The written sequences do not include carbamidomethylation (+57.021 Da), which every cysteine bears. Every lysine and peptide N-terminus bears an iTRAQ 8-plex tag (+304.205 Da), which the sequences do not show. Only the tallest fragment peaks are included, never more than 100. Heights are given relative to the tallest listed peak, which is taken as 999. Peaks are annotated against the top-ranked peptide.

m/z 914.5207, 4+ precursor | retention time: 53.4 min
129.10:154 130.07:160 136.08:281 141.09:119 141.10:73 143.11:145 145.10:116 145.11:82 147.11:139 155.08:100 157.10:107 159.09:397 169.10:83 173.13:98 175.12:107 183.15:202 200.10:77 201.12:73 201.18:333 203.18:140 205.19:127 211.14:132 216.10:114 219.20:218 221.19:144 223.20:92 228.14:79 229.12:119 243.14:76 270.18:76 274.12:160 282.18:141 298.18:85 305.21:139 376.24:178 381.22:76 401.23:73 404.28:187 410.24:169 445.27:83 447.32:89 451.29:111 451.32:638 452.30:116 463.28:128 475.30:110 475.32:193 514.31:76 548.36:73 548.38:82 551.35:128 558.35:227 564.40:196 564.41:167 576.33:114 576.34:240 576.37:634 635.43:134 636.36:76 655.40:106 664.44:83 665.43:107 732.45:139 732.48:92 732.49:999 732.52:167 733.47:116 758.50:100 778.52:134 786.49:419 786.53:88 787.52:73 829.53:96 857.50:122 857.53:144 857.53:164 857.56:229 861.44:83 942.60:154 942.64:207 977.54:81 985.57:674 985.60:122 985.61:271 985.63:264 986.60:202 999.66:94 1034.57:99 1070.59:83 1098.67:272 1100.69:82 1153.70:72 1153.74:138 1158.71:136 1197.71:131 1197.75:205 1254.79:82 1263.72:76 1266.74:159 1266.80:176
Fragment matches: y1 at 451.32, y2 at 564.40, y3 at 635.43, y4 at 732.49, y6 at 942.64, y7 at 999.66, y8 at 1100.69, y17^2 at 985.57, b2 at 475.32, b3 at 576.37, b5 at 786.49, b6 at 857.53, b7 at 985.60, b8 at 1098.67, b9 at 1197.75, b3-18 at 558.35, b4-18 at 655.40, b10-18 at 1266.80, a2 at 447.32, a3 at 548.38, GTG internal at 216.10, Imm-W at 159.09
Match: GLTPLAQIVSWSQVGVEPSIMGTGPIPAIK
Certainty: 99%
Formula: C153[13C]14H276N40[15N]2O46S
Theoretical neutral mass: 3654.0680 Da
Intensity explained: 38%
Protein match: Acetyl-CoA acetyltransferase 2 (HMGCLL1, A0ABI7Z4M2)
Taxon: Felis catus
Neutral mass: 3654.054 Da
Residues whose order the peaks leave open: G1-L2, P4-L5, S10-Q13, V14-G22, P25-I26

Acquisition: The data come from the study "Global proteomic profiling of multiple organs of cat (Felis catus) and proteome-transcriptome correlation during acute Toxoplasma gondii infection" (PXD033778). Sample source (organism): Felis catus. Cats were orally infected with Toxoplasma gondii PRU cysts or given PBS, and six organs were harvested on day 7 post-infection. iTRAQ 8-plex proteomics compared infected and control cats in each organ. Sample conditions: time: 7 days post-infection. Protein cleavage by trypsin. For these measurements the instrument was TripleTOF 5600.